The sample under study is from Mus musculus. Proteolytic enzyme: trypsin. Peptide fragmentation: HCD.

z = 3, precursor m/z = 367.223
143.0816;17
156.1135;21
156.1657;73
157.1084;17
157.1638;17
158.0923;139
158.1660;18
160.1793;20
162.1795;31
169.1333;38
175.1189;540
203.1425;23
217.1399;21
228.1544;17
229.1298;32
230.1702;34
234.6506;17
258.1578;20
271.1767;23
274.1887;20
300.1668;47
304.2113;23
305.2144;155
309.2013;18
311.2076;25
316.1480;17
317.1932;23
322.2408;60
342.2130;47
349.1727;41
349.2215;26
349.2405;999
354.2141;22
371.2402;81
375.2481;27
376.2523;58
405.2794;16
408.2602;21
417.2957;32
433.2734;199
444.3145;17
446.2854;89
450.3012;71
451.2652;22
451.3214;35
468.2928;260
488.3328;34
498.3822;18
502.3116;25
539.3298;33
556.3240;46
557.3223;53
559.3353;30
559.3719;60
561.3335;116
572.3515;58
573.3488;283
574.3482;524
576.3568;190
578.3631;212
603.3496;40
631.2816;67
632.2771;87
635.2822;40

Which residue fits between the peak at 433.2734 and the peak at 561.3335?
Subtraction gives 128.0601, which matches the residue mass of glutamine (Q) (128.0586).

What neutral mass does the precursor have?
A neutral mass of 1098.647 Da follows from (m/z − 1.00728) × 3.

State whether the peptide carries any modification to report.
Yes (a TMTpro tag on the N-terminus).

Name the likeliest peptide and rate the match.
(tmtpro)-QQAPPVR (prob. 99%)

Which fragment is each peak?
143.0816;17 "unassigned"
156.1135;21 "unassigned"
156.1657;73 "unassigned"
157.1084;17 "y1-H2O"
157.1638;17 "unassigned"
158.0923;139 "y1-NH3"
158.1660;18 "unassigned"
160.1793;20 "unassigned"
162.1795;31 "unassigned"
169.1333;38 "unassigned"
175.1189;540 "y1"
203.1425;23 "unassigned"
217.1399;21 "unassigned"
228.1544;17 "unassigned"
229.1298;32 "unassigned"
230.1702;34 "unassigned"
234.6506;17 "y4++"
258.1578;20 "unassigned"
271.1767;23 "unassigned"
274.1887;20 "y2"
300.1668;47 "unassigned"
304.2113;23 "unassigned"
305.2144;155 "cleaved tag"
309.2013;18 "unassigned"
311.2076;25 "unassigned"
316.1480;17 "unassigned"
317.1932;23 "unassigned"
322.2408;60 "unassigned"
342.2130;47 "unassigned"
349.1727;41 "unassigned"
349.2215;26 "unassigned"
349.2405;999 "unassigned"
354.2141;22 "y3-NH3"
371.2402;81 "y3"
375.2481;27 "unassigned"
376.2523;58 "unassigned"
405.2794;16 "a1"
408.2602;21 "unassigned"
417.2957;32 "unassigned"
433.2734;199 "b1"
444.3145;17 "unassigned"
446.2854;89 "unassigned"
450.3012;71 "unassigned"
451.2652;22 "y4-NH3"
451.3214;35 "unassigned"
468.2928;260 "y4"
488.3328;34 "unassigned"
498.3822;18 "unassigned"
502.3116;25 "unassigned"
539.3298;33 "y5"
556.3240;46 "unassigned"
557.3223;53 "unassigned"
559.3353;30 "unassigned"
559.3719;60 "unassigned"
561.3335;116 "b2"
572.3515;58 "unassigned"
573.3488;283 "unassigned"
574.3482;524 "unassigned"
576.3568;190 "unassigned"
578.3631;212 "unassigned"
603.3496;40 "unassigned"
631.2816;67 "unassigned"
632.2771;87 "unassigned"
635.2822;40 "unassigned"

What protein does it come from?
Dihydropyrimidinase-related protein 2 (Dpysl2, O08553), residues 526 to 532.